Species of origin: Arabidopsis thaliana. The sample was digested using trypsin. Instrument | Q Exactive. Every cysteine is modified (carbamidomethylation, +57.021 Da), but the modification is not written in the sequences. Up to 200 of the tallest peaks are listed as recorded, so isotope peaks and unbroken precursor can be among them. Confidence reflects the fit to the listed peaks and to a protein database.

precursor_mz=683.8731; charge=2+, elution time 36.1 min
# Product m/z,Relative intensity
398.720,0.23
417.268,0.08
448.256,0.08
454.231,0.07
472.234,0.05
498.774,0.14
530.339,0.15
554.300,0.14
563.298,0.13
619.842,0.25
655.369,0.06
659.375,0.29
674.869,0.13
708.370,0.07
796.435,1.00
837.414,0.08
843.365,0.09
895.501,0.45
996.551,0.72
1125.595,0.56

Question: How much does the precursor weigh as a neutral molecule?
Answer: Subtract 1.00728 from the m/z and multiply the result by 2: 1365.732 Da.

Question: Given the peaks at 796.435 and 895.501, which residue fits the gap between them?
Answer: The match is valine (V): gap 99.066, residue mass 99.068.

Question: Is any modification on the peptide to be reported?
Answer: No, there is none to report.

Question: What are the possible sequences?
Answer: GALETVHEILER
Estimated confidence: high

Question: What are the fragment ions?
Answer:
m/z 659.375: y5
m/z 796.435: y6
m/z 398.720: y6++
m/z 895.501: y7
m/z 448.256: y7++
m/z 996.551: y8
m/z 498.774: y8++
m/z 1125.595: y9
m/z 563.298: y9++
m/z 619.842: y10++
m/z 708.370: b7
m/z 837.414: b8
m/z 554.300: y9-H2O++
m/z 454.231: b5-H2O
m/z 674.869: prec-H2O++

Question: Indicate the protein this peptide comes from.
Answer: ATP phosphoribosyltransferase 2, chloroplastic (HISN1B, Q8GSJ1), residues 292 to 303; it is shared, with other genes numbering 3.

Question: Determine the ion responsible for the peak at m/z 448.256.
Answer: m/z 448.256 corresponds to y7++, i.e. the last 7 residues (VHEILER), charge 2+.